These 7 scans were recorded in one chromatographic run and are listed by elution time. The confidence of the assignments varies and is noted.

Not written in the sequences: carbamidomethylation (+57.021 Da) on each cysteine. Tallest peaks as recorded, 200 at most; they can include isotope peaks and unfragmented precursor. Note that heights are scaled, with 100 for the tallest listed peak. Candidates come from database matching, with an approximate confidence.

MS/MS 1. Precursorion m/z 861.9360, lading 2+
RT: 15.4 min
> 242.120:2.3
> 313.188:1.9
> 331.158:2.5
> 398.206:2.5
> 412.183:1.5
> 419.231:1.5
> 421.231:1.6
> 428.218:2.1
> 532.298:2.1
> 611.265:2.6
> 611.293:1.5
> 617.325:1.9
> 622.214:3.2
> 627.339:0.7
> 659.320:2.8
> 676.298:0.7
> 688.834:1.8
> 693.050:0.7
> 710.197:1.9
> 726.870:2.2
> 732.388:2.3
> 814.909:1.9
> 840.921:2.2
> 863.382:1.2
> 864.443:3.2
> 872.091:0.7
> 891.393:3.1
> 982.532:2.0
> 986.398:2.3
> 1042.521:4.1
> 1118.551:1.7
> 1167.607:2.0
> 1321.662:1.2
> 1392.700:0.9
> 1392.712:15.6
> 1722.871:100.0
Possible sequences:
- TSAAPQADGTYKISGQK, 90%
Elemental formula: C73H119N21O27; Calculated monoisotopic mass: 1721.8584 Da; Share of listed intensity explained: 71%
Labelled peaks:
- 419.231: y4
- 1167.607: y11
- 1392.712: y13
- 732.388: y14++
- 331.158: b4
- 428.218: b5
- 242.120: b3-H2O
- 1722.871: parent

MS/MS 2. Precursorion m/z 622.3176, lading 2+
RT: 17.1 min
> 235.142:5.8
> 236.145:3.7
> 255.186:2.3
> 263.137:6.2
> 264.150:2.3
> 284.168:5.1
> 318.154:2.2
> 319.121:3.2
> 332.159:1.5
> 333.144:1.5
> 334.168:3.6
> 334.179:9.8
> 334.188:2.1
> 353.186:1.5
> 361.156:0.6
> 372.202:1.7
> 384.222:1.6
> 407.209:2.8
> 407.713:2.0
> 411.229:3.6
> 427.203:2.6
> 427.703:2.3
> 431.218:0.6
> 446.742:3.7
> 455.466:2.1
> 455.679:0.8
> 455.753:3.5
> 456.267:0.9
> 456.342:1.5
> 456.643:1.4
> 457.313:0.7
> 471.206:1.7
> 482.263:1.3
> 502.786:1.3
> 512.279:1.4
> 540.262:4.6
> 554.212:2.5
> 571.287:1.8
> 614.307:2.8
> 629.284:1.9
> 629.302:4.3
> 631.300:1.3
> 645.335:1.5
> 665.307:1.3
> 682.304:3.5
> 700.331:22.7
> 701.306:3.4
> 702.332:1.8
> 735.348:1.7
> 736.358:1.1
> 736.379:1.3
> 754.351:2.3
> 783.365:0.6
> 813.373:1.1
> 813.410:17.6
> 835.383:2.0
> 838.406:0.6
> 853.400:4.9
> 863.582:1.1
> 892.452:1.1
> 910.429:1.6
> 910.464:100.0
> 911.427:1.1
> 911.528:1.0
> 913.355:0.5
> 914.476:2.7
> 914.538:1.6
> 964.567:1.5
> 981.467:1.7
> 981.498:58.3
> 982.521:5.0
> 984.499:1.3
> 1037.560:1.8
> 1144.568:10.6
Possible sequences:
- VYAPIAEESHK, 99%
Elemental formula: C56H86N14O18; Calculated monoisotopic mass: 1242.6245 Da; Share of listed intensity explained: 70%
Labelled peaks:
- 284.168: y2
- 629.284: y5
- 700.331: y6
- 813.410: y7
- 407.209: y7++
- 910.464: y8
- 981.498: y9
- 1144.568: y10
- 263.137: b2
- 334.179: b3
- 353.186: y3-H2O
- 682.304: y6-H2O
- 892.452: y8-H2O
- 540.262: b10-H2O++
- 235.142: a2
- 332.159: YAP internal
- 407.713: y7++ isotope

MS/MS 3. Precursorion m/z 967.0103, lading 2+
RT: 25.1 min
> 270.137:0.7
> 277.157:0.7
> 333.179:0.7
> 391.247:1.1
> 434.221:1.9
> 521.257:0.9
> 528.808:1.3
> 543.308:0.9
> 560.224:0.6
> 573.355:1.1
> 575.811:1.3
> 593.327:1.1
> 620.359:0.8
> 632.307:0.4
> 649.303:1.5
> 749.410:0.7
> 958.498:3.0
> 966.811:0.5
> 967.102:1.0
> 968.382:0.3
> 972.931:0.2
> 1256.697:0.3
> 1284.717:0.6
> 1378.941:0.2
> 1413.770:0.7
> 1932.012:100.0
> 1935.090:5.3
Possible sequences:
- RPIYAGNAIQTVQSTDAK, 60%
Labelled peaks:
- 333.179: y3
- 434.221: y4
- 521.257: y5
- 649.303: y6
- 593.327: b11++
- 1284.717: b12
- 958.498: parent-NH3++

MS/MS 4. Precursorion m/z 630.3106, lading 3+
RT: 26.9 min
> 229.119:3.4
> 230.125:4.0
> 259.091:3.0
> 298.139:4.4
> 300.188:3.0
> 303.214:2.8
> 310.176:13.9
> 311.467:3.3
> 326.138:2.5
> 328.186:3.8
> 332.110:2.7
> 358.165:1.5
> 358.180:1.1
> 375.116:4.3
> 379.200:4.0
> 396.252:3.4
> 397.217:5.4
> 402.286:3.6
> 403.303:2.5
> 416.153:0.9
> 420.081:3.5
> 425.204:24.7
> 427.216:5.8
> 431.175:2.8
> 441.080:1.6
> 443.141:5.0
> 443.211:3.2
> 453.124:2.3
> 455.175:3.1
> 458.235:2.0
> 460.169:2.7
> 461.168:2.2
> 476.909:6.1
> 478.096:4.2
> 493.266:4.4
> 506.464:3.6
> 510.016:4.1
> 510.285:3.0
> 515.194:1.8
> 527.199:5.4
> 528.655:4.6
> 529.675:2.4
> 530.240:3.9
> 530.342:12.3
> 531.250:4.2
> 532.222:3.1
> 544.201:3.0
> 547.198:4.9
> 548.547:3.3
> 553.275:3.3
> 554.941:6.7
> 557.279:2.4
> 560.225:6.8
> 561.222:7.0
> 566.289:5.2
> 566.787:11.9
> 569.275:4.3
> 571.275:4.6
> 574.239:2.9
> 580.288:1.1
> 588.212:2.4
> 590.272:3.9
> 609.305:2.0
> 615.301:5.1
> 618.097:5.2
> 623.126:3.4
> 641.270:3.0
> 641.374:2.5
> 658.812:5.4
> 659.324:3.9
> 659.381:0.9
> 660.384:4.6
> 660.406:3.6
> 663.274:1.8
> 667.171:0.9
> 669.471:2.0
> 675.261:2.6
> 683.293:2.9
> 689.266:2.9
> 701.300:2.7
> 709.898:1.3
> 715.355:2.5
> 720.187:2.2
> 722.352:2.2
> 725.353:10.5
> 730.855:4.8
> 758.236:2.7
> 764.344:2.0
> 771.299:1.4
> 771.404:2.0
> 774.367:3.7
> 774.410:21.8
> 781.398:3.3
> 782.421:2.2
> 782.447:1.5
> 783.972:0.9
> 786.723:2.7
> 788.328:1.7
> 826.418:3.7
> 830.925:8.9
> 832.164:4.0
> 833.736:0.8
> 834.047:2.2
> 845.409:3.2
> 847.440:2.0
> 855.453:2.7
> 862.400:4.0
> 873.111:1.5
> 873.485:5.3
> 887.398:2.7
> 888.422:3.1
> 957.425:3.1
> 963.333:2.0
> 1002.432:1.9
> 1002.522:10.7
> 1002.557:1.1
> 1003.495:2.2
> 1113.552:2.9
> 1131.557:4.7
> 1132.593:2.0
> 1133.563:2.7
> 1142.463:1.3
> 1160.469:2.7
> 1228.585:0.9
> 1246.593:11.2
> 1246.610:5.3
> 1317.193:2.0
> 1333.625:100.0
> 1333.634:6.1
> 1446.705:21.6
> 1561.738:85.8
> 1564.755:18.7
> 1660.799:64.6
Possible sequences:
- EVVDISDEEVDEQVKR, 99%
Elemental formula: C78H129N21O33; Calculated monoisotopic mass: 1887.9062 Da; Share of listed intensity explained: 55%
Labelled peaks:
- 303.214: y2
- 402.286: y3
- 530.342: y4
- 659.381: y5
- 774.410: y6
- 873.485: y7
- 1002.522: y8
- 1131.557: y9
- 566.289: y9++
- 1246.593: y10
- 1333.625: y11
- 1446.705: y12
- 1561.738: y13
- 1660.799: y14
- 229.119: b2
- 328.186: b3
- 443.211: b4
- 887.398: b8
- 641.374: y5-H2O
- 379.200: y6-NH3++
- 1113.552: y9-H2O
- 557.279: y9-H2O++
- 1228.585: y10-H2O
- 658.812: y11-NH3++
- 715.355: y12-NH3++
- 310.176: b3-H2O
- 425.204: b4-H2O
- 300.188: a3
- 259.091: EE internal
- 332.110: SDE internal
- 431.175: DISD internal

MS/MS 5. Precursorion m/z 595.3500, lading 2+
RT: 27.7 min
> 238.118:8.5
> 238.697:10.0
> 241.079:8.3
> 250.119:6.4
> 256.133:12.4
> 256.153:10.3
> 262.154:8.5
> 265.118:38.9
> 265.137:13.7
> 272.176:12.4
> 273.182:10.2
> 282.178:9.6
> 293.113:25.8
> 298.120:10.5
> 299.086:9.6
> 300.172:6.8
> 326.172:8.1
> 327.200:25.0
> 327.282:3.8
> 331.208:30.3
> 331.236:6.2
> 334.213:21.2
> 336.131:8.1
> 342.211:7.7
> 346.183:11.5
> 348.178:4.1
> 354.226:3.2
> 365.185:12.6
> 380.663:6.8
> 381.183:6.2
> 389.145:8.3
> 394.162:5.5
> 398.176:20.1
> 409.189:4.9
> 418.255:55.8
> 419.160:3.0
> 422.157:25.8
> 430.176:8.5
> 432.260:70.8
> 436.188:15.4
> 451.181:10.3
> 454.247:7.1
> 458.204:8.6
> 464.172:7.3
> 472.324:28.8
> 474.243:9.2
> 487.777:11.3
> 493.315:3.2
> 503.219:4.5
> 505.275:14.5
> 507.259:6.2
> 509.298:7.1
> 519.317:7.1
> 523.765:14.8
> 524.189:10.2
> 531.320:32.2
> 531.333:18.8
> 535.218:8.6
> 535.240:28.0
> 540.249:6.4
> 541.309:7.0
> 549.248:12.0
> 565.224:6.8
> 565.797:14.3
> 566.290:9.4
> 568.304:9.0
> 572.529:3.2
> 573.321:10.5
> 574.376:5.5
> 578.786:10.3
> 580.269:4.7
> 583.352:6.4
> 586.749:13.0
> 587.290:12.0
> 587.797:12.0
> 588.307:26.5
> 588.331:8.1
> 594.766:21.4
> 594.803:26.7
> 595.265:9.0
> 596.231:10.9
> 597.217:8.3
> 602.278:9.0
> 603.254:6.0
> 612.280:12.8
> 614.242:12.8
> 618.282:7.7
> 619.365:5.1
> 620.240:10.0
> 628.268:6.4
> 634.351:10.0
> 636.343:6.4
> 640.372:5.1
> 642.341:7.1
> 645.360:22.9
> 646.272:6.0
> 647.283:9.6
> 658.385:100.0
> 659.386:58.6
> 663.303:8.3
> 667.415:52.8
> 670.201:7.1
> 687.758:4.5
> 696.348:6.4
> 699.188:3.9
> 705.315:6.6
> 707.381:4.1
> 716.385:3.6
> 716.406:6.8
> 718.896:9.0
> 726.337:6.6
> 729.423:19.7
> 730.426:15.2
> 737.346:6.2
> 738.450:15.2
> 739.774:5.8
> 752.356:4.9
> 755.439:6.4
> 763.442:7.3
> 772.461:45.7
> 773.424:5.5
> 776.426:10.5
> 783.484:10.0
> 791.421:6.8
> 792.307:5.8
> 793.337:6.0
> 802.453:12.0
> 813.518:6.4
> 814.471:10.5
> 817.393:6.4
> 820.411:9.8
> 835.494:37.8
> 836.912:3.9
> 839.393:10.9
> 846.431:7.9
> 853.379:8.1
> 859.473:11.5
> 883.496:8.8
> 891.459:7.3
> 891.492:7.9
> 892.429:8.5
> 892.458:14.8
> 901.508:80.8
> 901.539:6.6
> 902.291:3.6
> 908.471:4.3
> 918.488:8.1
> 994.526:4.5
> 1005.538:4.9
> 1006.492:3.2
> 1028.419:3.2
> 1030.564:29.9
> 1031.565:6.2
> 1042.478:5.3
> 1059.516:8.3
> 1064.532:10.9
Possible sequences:
- ASPVPAPPAAIAK, 90%
Elemental formula: C55H92N14O15; Calculated monoisotopic mass: 1188.6867 Da; Share of listed intensity explained: 12%
Labelled peaks:
- 331.236: y3
- 667.415: y7
- 334.213: y7++
- 738.450: y8
- 835.494: y9
- 418.255: y9++
- 256.133: b3
- 859.473: b10
- 238.118: b3-H2O
- 505.275: b6-H2O

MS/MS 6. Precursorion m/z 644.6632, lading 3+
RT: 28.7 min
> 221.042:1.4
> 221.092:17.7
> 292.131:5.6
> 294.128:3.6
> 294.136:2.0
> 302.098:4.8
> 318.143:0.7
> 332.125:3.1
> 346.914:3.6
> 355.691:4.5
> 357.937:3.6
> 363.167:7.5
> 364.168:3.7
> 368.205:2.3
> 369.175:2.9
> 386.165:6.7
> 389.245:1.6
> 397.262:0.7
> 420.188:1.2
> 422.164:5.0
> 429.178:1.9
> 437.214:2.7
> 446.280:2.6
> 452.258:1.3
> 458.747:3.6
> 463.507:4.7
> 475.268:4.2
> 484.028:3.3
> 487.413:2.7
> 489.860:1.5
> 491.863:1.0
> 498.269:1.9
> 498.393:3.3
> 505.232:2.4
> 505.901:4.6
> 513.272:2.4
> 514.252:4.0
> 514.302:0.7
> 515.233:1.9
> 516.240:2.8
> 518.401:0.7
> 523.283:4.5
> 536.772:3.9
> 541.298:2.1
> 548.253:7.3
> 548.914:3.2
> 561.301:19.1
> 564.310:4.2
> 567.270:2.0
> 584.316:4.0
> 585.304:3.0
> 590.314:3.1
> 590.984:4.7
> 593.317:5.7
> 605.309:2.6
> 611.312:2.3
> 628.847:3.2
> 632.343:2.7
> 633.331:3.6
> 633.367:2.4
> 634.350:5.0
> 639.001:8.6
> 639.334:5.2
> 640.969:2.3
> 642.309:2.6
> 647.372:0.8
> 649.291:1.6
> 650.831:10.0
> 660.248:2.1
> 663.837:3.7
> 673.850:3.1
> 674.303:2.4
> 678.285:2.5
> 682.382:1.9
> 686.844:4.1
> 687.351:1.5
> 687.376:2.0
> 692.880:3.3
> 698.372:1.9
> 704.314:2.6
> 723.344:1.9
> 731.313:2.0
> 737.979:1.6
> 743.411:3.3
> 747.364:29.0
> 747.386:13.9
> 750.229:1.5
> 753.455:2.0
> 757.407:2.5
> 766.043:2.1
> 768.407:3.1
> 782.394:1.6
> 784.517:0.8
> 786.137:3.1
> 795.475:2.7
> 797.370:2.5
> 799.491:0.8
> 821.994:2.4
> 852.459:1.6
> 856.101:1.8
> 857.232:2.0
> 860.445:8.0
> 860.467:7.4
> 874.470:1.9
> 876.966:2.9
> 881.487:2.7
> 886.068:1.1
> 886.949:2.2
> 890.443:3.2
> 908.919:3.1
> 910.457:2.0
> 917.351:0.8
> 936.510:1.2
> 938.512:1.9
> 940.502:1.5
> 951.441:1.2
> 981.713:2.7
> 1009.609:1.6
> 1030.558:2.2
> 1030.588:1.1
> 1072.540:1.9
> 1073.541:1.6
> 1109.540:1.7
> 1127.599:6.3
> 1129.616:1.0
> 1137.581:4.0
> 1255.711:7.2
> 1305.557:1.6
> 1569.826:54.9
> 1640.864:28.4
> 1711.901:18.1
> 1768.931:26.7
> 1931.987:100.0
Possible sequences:
- YGAAGQEKPGLLDADGTIR, 99%
Elemental formula: C83H134N24O29; Calculated monoisotopic mass: 1930.9749 Da; Share of listed intensity explained: 62%
Labelled peaks:
- 389.245: y3
- 446.280: y4
- 561.301: y5
- 632.343: y6
- 747.364: y7
- 860.445: y8
- 1030.558: y10
- 1127.599: y11
- 564.310: y11++
- 1255.711: y12
- 692.880: y13++
- 1569.826: y15
- 1640.864: y16
- 1711.901: y17
- 1768.931: y18
- 590.314: y18+++
- 221.092: b2
- 292.131: b3
- 363.167: b4
- 420.188: b5
- 548.253: b6
- 1072.540: b11
- 536.772: b11++
- 593.317: b12++
- 650.831: b13++
- 584.316: b12-H2O++
- 642.309: b13-NH3++
- 639.001: parent-NH3+++
- 1931.987: parent
- 302.098: DAD internal
- 386.165: AGQE internal
- 364.168: b4 isotope
- 639.334: parent-NH3+++ isotope
- 1073.541: b11 isotope

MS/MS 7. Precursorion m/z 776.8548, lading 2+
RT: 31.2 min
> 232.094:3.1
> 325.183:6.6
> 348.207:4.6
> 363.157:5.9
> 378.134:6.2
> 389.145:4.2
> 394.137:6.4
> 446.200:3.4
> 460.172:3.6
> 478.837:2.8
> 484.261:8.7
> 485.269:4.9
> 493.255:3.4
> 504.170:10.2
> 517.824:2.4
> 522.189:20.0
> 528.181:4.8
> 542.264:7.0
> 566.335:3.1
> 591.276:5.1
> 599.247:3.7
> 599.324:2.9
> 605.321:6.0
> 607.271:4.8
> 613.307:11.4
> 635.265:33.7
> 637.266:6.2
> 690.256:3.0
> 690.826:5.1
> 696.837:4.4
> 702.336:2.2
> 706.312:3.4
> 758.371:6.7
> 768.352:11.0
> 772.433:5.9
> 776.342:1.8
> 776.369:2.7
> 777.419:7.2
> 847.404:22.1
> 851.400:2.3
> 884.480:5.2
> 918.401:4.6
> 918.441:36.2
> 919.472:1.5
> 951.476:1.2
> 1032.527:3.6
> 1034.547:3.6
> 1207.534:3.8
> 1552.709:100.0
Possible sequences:
- DGSFDIAAYEHTAR, 90%
Elemental formula: C67H97N19O24; Calculated monoisotopic mass: 1551.6954 Da; Share of listed intensity explained: 66%
Labelled peaks:
- 484.261: y4
- 613.307: y5
- 847.404: y7
- 918.441: y8
- 690.826: y12++
- 522.189: b5
- 635.265: b6
- 706.312: b7
- 758.371: y6-H2O
- 389.145: b4-H2O
- 504.170: b5-H2O
- 232.094: a3
- 607.271: a6
- 768.352: parent-NH3++
- 1552.709: parent

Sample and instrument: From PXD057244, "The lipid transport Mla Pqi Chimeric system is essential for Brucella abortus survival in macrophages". Sampled organism(s): Brucella abortus. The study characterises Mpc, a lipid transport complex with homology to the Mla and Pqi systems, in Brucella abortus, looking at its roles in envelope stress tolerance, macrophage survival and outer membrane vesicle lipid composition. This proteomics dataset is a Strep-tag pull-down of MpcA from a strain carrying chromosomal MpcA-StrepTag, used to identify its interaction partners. Experimental condition: material: cell lysate; extract: Strep-tag affinity pull-down of MpcA (MagStrep XT beads). The protease here was trypsin. Spectra from timsTOF Pro.